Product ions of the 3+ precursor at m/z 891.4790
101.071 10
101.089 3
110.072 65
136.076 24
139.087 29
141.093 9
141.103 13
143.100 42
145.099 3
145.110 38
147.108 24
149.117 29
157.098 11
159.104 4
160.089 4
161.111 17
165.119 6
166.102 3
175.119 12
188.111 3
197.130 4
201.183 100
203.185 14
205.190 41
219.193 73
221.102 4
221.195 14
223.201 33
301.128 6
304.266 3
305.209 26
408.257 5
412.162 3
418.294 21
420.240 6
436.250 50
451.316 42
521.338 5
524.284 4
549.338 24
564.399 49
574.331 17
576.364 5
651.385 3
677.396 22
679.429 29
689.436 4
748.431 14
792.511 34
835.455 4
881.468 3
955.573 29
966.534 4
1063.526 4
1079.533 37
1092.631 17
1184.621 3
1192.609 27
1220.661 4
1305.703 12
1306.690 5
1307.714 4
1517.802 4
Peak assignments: 451.316 y(1)+; 564.399 y(2)+; 679.429 y(3)+; 792.511 y(4)+; 955.573 y(5)+; 1092.631 y(6)+; 436.250 b(1)+; 549.338 b(2)+; 677.396 b(3)+; 748.431 b(4)+; 835.455 b(5)+; 1079.533 b(7)+; 1192.609 b(8)+; 1305.703 b(9)+; 408.257 a(1)+; 521.338 a(2)+; 301.128 int HY; 101.071 Q immonium; 110.072 H immonium; 136.076 Y immonium
Leading candidate: [iTRAQ8plex]-MLQASEDLLM[Oxidation]QHYIDLK[iTRAQ8plex]
ID confidence: almost certain, 99%
Elemental formula: C104[13C]14H194N28[15N]2O35S2; Calculated mass: 2671.4175 Da; Matched intensity: 43%; Cleavages seen: 14 of 16; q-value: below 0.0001; Measured neutral mass: 2671.415 Da; Stretches of unproven order: E6-D7, M10-Q11

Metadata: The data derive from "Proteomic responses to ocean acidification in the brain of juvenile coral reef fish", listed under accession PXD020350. Source species: Acanthochromis polyacanthus. Conditions of this sample: material: whole brain; time: juvenile, 5 weeks old; extract: protein, tryptic peptides, SCX fractionated; mixed channels: control and elevated CO2 (short-term, long-term, inter-generational) for sensitive and tolerant parental phenotypes. Cleaved with trypsin. Measured on Q Exactive HF.